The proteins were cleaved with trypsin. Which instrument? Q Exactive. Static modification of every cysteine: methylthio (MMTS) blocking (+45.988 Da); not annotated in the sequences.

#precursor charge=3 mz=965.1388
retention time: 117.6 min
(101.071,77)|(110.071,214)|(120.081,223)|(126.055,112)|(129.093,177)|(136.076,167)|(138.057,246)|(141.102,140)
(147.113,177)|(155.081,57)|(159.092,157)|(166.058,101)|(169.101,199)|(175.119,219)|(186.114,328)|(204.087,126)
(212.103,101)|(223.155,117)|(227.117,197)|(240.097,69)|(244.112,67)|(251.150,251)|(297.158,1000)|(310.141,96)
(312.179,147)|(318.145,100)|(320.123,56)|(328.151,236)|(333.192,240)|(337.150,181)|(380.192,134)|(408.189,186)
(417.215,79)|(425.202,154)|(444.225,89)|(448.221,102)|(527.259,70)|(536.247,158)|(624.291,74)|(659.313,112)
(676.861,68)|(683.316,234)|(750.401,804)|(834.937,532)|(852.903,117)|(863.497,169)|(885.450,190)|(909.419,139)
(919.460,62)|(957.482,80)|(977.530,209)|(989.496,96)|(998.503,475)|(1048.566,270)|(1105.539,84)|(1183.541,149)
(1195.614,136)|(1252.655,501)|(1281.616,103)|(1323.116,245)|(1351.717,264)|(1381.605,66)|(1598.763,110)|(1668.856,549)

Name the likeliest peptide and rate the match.
[-17.0265]-QQPAQFTNPETPGYVGFANLPNQVHR
Probability correct: 0.99
Could also be: n/a

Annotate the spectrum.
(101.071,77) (immonium Q)|(110.071,214) (immonium H)|(120.081,223) (immonium F)|(126.055,112) (none)|(129.093,177) (none)|(136.076,167) (immonium Y)|(138.057,246) (none)|(141.102,140) (none)
(147.113,177) (none)|(155.081,57) (internal PG)|(159.092,157) (none)|(166.058,101) (none)|(169.101,199) (none)|(175.119,219) (y1)|(186.114,328) (none)|(204.087,126) (none)
(212.103,101) (a2)|(223.155,117) (none)|(227.117,197) (none)|(240.097,69) (b2)|(244.112,67) (none)|(251.150,251) (none)|(297.158,1000) (internal QPA)|(310.141,96) (internal PET-H2O)
(312.179,147) (y2)|(318.145,100) (internal PGY)|(320.123,56) (b3-NH3)|(328.151,236) (internal PET)|(333.192,240) (none)|(337.150,181) (b3)|(380.192,134) (a4)|(408.189,186) (b4)
(417.215,79) (internal PGYV)|(425.202,154) (internal PETP)|(444.225,89) (internal PAQF)|(448.221,102) (internal AQFT)|(527.259,70) (none)|(536.247,158) (b5)|(624.291,74) (none)|(659.313,112) (internal PAQFTN)
(676.861,68) (none)|(683.316,234) (b6)|(750.401,804) (y6)|(834.937,532) (y15++)|(852.903,117) (none)|(863.497,169) (y7)|(885.450,190) (y16++)|(909.419,139) (none)
(919.460,62) (none)|(957.482,80) (none)|(977.530,209) (y8)|(989.496,96) (y18-H2O++)|(998.503,475) (y18++)|(1048.566,270) (y9)|(1105.539,84) (none)|(1183.541,149) (none)
(1195.614,136) (y10)|(1252.655,501) (y11)|(1281.616,103) (none)|(1323.116,245) (none)|(1351.717,264) (y12)|(1381.605,66) (none)|(1598.763,110) (none)|(1668.856,549) (y15)

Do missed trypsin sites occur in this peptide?
No missed sites.

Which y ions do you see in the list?
y1, y2, y6, y7, y8, y9, y10, y11, y12, y15, y16 and y18.